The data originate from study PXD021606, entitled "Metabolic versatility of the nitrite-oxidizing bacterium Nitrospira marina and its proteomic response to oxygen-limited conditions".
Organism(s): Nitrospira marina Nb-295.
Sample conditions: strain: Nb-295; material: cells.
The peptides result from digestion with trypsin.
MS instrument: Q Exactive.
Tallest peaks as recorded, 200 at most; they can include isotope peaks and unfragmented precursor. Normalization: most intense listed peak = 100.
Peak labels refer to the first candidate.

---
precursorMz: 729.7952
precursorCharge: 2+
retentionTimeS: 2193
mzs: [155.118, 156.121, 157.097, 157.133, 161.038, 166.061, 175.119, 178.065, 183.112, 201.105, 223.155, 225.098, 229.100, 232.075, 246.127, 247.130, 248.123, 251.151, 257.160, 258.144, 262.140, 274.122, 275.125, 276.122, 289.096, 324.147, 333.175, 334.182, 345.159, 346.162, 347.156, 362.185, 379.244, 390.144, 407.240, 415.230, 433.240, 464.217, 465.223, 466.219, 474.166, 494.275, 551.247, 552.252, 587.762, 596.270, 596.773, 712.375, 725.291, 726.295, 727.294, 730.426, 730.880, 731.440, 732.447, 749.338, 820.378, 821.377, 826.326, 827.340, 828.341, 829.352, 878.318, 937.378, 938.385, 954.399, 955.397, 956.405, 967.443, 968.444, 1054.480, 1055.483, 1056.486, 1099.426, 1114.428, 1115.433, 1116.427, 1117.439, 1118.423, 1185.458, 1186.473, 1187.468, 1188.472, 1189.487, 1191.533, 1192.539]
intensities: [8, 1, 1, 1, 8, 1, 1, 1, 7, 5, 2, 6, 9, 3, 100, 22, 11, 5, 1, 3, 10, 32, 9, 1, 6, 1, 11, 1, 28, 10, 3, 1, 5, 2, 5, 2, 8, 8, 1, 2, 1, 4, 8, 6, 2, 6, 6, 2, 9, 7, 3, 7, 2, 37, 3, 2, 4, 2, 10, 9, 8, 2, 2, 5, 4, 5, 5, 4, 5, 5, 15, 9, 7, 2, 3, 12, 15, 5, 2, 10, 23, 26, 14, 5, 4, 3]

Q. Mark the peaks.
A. y2 +DK = 262.140 | y3 +A = 333.175 | y4 +M = 464.217 | y5 +S = 551.247 | y6 +C[+71.0371] = 725.291 | y7 +T = 826.326 | y8 +Q = 954.399 | y9 +C[+57.0215] = 1114.428 | y10 +A = 1185.458 | b2 +C[+57.0215]L = 274.122 | b3 +A = 345.159 | y8-17 = 937.378 | a2 = 246.127 | int(AC[+57.0215]) = 232.075 | int(C[+57.0215]Q) = 289.096 | int(C[+57.0215]QT) = 390.144 | a2 iso1 = 247.130 | b2 iso1 = 275.125 | y3 iso1 = 334.182 | b3 iso1 = 346.162 | y4 iso1 = 465.223 | y6 iso1 = 726.295 | y6 iso2 = 727.294 | y8-17 iso1 = 938.385 | y8 iso1 = 955.397 | y8 iso2 = 956.405

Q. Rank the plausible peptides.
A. C[+57.0215]LAC[+57.0215]QTC[+71.0371]SMADK
How sure: high
Alternatives: none in contention

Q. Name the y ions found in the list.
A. y2, y3, y4, y5, y6, y7, y8, y9 and y10.

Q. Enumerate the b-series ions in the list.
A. b2 and b3.

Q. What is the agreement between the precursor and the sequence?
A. The m/z should be 729.7958 in theory, so the error is -0.9 ppm.